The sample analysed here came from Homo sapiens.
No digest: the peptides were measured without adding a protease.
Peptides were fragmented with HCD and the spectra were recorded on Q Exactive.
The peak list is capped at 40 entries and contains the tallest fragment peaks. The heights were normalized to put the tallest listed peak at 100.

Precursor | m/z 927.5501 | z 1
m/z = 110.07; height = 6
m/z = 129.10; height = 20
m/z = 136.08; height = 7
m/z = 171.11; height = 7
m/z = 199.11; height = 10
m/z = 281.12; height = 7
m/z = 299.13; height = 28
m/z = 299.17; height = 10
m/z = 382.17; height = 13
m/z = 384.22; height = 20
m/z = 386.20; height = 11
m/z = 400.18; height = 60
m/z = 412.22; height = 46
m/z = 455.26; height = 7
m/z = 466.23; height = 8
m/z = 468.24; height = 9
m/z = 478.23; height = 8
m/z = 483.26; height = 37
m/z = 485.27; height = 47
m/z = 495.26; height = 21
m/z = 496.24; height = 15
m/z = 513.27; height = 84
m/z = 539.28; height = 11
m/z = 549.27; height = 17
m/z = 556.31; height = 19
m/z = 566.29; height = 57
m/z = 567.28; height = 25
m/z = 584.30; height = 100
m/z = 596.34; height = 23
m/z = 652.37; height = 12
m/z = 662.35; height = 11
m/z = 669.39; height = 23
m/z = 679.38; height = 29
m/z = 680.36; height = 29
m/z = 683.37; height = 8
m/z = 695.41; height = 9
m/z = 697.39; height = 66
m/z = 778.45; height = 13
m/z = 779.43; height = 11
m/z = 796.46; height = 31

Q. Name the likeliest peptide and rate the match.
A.
- TPSNIAIVL, probability 99%

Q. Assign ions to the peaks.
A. 199.11 [b2]; 400.18 [b4]; 513.27 [b5]; 584.30 [b6]; 697.39 [b7]; 796.46 [b8]; 382.17 [b4-H2O]; 495.26 [b5-H2O]; 496.24 [b5-NH3]; 566.29 [b6-H2O]; 567.28 [b6-NH3]; 679.38 [b7-H2O]; 680.36 [b7-NH3]; 778.45 [b8-H2O]; 779.43 [b8-NH3]; 171.11 [a2]; 485.27 [a5]; 556.31 [a6]; 669.39 [a7]; 281.12 [PSN-H2O internal]; 299.13 [PSN internal]; 299.17 [NIA internal]; 386.20 [SNIA internal]; 412.22 [PSNI internal]; 483.26 [PSNIA internal]; 596.34 [PSNIAI internal]

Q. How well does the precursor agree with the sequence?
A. The error is -0.9 ppm relative to the theoretical m/z of 927.5510.